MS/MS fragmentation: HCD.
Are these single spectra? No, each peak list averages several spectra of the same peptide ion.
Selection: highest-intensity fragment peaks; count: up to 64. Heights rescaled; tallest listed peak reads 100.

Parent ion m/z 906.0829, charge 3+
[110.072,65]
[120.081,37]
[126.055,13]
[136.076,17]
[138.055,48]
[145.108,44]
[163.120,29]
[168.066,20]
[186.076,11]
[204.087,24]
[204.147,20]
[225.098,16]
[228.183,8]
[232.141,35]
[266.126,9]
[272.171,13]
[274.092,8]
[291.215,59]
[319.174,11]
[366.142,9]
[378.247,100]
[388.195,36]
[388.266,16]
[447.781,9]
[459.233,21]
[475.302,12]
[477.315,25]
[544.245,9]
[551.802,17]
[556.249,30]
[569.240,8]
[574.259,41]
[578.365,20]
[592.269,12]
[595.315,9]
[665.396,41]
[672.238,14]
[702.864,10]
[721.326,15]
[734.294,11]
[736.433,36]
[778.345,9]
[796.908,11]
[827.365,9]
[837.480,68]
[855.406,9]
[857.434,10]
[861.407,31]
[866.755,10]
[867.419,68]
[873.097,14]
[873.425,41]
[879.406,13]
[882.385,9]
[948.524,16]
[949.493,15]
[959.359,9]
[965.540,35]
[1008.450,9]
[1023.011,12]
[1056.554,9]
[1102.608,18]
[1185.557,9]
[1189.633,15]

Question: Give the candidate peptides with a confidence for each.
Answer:
- (+144.10)-SSS(+79.97)ADFGTFSTSQSHQTASTVSK(+144.10) 0.90
- (+144.10)-SS(+79.97)SADFGTFSTSQSHQTASTVSK(+144.10) 0.10

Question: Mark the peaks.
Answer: {"110.072": "Imm-H", "120.081": "Imm-F", "145.108": "cleaved tag", "204.147": "a1", "225.098": "internal-SH", "232.141": "b1", "266.126": "internal-HQ", "291.215": "y1", "319.174": "b2", "378.247": "y2", "388.195": "b3-H3PO4", "459.233": "b4-H3PO4", "477.315": "y3", "551.802": "y9(2+)", "574.259": "b5-H3PO4", "578.365": "y4", "595.315": "y10(2+)", "665.396": "y5", "672.238": "b5", "702.864": "y12(2+)", "721.326": "b6-H3PO4", "736.433": "y6", "778.345": "b7-H3PO4", "796.908": "y14(2+)", "827.365": "b15-H3PO4(2+)", "837.480": "y7", "873.425": "precursor-H3PO4(3+)", "879.406": "b8-H3PO4", "959.359": "b8-H2O", "965.540": "y8", "1023.011": "y18(2+)", "1102.608": "y9", "1189.633": "y10"}